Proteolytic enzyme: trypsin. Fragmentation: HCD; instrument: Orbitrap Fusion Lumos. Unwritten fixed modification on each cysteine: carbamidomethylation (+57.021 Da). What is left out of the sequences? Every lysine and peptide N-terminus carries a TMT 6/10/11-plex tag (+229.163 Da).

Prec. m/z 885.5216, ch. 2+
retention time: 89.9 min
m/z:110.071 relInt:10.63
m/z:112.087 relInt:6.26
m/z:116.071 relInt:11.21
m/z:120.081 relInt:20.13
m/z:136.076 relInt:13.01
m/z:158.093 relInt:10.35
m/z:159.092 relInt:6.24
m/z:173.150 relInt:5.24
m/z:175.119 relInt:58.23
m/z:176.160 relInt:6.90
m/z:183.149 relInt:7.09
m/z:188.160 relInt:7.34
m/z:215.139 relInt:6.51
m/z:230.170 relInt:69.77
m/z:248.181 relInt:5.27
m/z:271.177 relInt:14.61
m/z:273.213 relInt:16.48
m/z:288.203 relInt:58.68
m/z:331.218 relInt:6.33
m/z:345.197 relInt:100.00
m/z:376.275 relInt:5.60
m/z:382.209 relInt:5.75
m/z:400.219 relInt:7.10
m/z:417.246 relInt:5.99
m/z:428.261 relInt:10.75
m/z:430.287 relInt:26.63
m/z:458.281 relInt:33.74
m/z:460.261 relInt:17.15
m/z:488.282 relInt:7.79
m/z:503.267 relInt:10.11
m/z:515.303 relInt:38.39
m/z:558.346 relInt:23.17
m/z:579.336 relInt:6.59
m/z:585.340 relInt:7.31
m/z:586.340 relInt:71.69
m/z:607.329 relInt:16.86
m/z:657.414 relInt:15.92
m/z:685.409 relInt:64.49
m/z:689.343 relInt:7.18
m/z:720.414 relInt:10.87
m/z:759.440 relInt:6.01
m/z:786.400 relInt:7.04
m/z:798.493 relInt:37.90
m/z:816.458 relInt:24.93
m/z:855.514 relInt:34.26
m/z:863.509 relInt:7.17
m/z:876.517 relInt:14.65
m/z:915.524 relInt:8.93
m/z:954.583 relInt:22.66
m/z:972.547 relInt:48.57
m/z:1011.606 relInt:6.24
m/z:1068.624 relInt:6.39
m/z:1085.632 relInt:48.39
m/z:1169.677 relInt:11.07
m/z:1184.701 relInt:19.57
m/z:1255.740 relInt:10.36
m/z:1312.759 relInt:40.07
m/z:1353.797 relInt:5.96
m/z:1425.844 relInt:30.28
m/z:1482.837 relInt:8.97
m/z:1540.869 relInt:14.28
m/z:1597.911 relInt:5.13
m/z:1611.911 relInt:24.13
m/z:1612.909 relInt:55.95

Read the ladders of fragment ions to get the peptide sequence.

A neutral mass of 1769.029 Da follows from the precursor at m/z 885.5216 with charge 2+.

y series (read from the C-terminus; start 19.018, water plus a proton):
y1 175.119: +156.101 = R
y2 288.203: +113.084 = L/I
y3 417.246: +129.043 = E
y4 488.282: +71.036 = A
y 759.440: +271.158 = a gap, left open
y 816.458: +57.018 = G
y 915.524: +99.066 = V
y 972.547: +57.023 = G
y 1085.632: +113.085 = L/I
y 1184.701: +99.069 = V
y 1255.740: +71.039 = A
y 1312.759: +57.019 = G
y 1425.844: +113.085 = L/I
Whole peptide (MH+) minus the last y ion: 344.19 = D with the terminal +229.16

b ions, from the N-terminus, starting at a proton (1.007):
b1 345.197: +344.190 = D with the terminal +229.16
b2 458.281: +113.084 = L/I
b3 515.303: +57.022 = G
b4 586.340: +71.037 = A
b5 685.409: +99.069 = V
b6 798.493: +113.084 = L/I
b7 855.514: +57.021 = G
b8 954.583: +99.069 = V
b9 1011.606: +57.023 = G
b10 1068.624: +57.018 = G
b11 1169.677: +101.053 = T
b13 1353.797: +184.120 = a gap that fits A + L/I (order open)
b14 1482.837: +129.040 = E
From the final b ion to the whole peptide (MH+ minus water): 269.19 = a gap that fits L/I + R (order open)

Joining the ladders at b 1169.677 and y 488.282: 113.08 = L/I

We match the spectrum to DLGAVLGVGGTLAELR, calculated mass 1769.025 Da. Telling L from I takes more than these masses.

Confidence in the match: 99%
Peak labels: 112.087 (immonium R-NH3); 158.093 (y1-NH3); 175.119 (y1); 215.139 (internal-TL); 230.170 (intact tag); 271.177 (y2-NH3); 288.203 (y2); 345.197 (b1); 400.219 (y3-NH3); 417.246 (y3); 430.287 (a2); 458.281 (b2); 488.282 (y4); 515.303 (b3); 558.346 (a4); 586.340 (b4); 657.414 (a5); 685.409 (b5); 759.440 (y7); 798.493 (b6); 816.458 (y8); 855.514 (b7); 876.517 (prec-H2O²⁺); 915.524 (y9); 954.583 (b8); 972.547 (y10); 1011.606 (b9); 1068.624 (b10); 1085.632 (y11); 1169.677 (b11); 1184.701 (y12); 1255.740 (y13); 1312.759 (y14); 1353.797 (b13); 1425.844 (y15); 1482.837 (b14)